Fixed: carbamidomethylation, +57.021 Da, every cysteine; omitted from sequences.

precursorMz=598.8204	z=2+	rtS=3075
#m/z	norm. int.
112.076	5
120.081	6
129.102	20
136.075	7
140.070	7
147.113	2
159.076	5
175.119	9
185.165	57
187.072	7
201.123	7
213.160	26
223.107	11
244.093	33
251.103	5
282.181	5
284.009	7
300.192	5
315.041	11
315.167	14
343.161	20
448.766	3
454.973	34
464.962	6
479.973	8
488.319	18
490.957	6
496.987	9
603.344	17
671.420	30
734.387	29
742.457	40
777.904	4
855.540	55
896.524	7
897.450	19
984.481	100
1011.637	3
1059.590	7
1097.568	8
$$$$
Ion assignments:
175.119 → y1 +R
488.319 → y4 +SLL
603.344 → y5 +D
734.387 → y6 +M
897.450 → y7 +Y
984.481 → y8 +S
1097.568 → y9 +L
213.160 → b2 +VL
300.192 → b3 +S
282.181 → b3-H2O
185.165 → a2
201.123 → internal-LS
223.107 → internal-SY-CO
251.103 → internal-SY
136.075 → immonium Y
Assignment: VLSYMDSLLR [99%]
Elemental formula: C53H89N13O16S
Theoretical neutral mass: 1195.6271 Da
Error: -0.7 ppm
Intensity explained: 48%
Backbone bonds with an ion: 7 of 9
Residues the ladder does not order: S7-L9

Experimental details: The biological source of the sample is Homo sapiens. Ion dissociation was performed by HCD.